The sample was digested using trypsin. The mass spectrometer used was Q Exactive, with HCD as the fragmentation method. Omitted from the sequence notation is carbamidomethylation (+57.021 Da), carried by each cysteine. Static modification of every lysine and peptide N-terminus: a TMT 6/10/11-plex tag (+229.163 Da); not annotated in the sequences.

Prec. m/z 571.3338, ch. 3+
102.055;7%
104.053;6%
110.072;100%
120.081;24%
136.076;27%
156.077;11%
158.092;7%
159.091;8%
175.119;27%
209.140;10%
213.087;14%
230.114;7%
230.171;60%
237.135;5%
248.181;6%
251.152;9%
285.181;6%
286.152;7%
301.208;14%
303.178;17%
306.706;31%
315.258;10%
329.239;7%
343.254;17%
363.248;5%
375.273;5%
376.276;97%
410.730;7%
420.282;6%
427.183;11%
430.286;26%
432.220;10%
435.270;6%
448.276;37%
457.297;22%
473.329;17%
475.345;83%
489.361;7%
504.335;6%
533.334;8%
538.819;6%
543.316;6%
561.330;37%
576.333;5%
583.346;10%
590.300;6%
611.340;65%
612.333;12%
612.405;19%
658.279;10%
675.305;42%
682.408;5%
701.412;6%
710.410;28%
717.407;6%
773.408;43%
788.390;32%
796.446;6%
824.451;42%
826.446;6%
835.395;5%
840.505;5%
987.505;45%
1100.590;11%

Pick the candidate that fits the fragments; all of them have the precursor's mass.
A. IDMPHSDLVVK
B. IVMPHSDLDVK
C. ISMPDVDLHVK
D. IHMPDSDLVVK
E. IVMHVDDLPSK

Best fit: C
The b and y ions that match come to 3 for A, 3 for B, 12 for C, 3 for D and 3 for E.

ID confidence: secure
Interpreted peaks: 376.28 -> y1, 475.35 -> y2, 612.41 -> y3, 306.71 -> y3++, 363.25 -> y4++, 576.33 -> y8++, 343.25 -> b1, 430.29 -> b2, 561.33 -> b3, 773.41 -> b5, 987.51 -> b7, 1100.59 -> b8, 543.32 -> b3-H2O, 315.26 -> a1, 533.33 -> a3, 209.14 -> int. HV-CO, 213.09 -> int. PD, 237.14 -> int. HV, 251.15 -> int. LH, 427.18 -> int. PDVD, 104.05 -> immonium M, 110.07 -> immonium H, 230.17 -> cleaved tag